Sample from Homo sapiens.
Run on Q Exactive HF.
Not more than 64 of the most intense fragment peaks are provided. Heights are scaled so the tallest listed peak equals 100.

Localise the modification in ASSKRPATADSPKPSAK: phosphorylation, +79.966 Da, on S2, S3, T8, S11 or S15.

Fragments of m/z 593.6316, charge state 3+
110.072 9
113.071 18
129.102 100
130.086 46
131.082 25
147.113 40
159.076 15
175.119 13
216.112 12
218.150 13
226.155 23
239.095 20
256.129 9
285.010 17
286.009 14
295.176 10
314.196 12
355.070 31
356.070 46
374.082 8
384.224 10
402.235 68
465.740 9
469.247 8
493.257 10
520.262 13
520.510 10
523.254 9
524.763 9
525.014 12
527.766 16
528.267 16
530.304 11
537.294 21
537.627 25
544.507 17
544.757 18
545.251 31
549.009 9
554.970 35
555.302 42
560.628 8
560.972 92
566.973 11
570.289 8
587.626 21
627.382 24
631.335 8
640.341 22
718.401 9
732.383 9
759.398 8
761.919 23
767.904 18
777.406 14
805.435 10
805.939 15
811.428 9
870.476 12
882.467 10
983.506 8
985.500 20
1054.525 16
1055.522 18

A fit to b10++ at 493.257, b9+ at 870.476 and b10+ at 985.500 is obtained with S11 and not with T8. The assignment to S11 agrees with y6++ at 314.196 and y4+ at 402.235, while the assignment to S15 does not. What is seen for b5+ at 530.304, b9+ at 870.476 and b10+ at 985.500 fits S11 and does not fit S3. The residue carrying it is S11: ASSKRPATADS(ph)PKPSAK.

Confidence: 0.99
Assigned peaks: 129.102 y1-H2O+; 560.972 precursor-H3PO4+++; 402.235 y4+; 130.086 y1-NH3+; 147.113 y1+; 131.082 a2+; 761.919 y15-H3PO4++; 226.155 internal PK; 640.341 b13-H3PO4++; 587.626 precursor-H2O+++; 985.500 b10+; 767.904 b16-H3PO4++; 1055.522 b11-H3PO4+ isotope; 1054.525 b11-H3PO4+; 528.267 b11-H3PO4++ isotope; 527.766 b11-H3PO4++; 805.939 y16-H3PO4++ isotope; 159.076 b2+; 218.150 y2+; 870.476 b9+; 314.196 y6++; 530.304 b5+; 384.224 y4-H2O+; 882.467 y9-H3PO4+; 493.257 b10++; 805.435 y16-H3PO4++; 732.383 b15-H3PO4++; 811.428 y8-H3PO4+; 718.401 y14-H3PO4++; 256.129 internal PSA; 983.506 y10-H3PO4+